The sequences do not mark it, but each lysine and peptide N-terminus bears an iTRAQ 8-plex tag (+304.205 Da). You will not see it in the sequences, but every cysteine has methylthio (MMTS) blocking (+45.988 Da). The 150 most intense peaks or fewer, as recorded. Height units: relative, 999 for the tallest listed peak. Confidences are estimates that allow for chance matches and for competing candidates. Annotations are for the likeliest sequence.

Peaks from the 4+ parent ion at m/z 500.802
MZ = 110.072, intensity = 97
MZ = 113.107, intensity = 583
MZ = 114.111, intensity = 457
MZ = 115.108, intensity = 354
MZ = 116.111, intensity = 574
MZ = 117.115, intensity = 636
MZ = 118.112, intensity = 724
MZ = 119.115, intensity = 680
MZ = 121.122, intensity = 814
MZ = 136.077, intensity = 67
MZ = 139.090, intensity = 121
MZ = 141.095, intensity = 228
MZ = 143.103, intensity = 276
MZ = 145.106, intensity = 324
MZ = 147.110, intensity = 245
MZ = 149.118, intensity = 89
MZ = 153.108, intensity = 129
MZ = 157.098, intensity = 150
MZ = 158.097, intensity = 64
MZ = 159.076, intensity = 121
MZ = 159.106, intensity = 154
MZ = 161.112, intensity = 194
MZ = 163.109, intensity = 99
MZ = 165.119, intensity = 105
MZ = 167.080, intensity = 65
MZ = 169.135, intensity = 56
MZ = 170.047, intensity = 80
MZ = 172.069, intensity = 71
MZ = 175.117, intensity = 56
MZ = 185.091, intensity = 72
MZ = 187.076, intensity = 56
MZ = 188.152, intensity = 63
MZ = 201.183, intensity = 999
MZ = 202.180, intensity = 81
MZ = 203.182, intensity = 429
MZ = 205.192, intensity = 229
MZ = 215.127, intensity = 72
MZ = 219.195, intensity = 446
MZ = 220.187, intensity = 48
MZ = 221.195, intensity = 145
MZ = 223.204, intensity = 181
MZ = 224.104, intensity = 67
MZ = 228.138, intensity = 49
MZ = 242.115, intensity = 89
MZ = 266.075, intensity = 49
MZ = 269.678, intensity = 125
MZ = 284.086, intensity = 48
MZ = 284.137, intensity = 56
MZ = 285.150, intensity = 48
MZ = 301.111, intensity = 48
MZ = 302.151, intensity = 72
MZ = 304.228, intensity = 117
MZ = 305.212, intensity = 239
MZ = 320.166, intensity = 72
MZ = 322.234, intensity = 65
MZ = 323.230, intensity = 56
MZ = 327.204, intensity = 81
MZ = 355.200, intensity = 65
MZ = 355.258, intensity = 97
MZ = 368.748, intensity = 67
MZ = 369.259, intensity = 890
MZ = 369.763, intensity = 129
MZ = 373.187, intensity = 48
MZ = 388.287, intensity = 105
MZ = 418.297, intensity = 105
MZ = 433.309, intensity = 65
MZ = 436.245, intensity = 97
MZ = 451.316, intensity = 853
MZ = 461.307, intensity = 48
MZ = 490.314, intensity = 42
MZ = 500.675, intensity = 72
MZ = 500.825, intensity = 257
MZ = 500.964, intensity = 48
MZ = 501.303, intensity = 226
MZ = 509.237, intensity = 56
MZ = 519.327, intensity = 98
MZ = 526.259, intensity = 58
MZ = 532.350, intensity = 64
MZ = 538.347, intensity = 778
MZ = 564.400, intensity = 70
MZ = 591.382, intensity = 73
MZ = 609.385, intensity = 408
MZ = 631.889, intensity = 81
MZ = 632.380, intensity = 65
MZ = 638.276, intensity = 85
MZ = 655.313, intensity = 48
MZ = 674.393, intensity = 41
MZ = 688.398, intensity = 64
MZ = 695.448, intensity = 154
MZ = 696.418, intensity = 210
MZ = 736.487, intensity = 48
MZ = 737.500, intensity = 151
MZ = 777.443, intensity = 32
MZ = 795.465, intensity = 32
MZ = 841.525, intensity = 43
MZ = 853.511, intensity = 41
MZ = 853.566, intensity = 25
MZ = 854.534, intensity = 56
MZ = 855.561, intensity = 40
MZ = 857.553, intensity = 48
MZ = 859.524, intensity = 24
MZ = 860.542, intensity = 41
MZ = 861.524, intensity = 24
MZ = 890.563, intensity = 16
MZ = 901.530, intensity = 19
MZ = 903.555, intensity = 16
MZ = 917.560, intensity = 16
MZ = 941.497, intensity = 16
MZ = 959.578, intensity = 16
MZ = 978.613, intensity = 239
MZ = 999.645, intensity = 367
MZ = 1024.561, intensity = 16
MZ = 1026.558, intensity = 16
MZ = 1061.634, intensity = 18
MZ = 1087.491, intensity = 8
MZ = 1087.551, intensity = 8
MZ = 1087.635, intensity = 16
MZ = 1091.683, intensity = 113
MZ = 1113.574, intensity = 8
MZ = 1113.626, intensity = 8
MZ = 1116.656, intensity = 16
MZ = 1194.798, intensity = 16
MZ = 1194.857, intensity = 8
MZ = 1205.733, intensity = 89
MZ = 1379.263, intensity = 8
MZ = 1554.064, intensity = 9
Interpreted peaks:
451.316: y1 +K
538.347: y2 +S
269.678: y2 2+
609.385: y3 +A
795.465: y5 +GE
737.500: b1 +K
369.259: b1 2+
461.307: b3 2+ +PS
978.613: b4 +G
1091.683: b5 +L
1205.733: b6 +N
631.889: b7 2+ +G
696.418: b8 2+ +E
433.309: y1-H2O
591.382: y3-H2O
777.443: y5-H2O
301.111: int. NGE
526.259: int. PSGLNG
305.212: cleaved tag
113.107: reporter
114.111: reporter
115.108: reporter
116.111: reporter
117.115: reporter
118.112: reporter
119.115: reporter
121.122: reporter
369.763: b1 2+ isotope
Match: KPSGLNGEASK
Assignment confidence: 99%
Not ruled out: none
Molecular formula: C66[13C]21H150N23[15N]3O26
Monoisotopic mass: 1999.1830 Da
Bond coverage: 9 of 10
Protein: CD44 antigen (CD44, P16070)
Residues: 695-705
Observed mass: 1999.179 Da

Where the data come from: Biological source: Homo sapiens. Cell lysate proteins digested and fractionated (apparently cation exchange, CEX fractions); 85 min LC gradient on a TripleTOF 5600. The sample: strain: Calu-3; material: cells. Digest: trypsin. Recorded on TripleTOF 5600.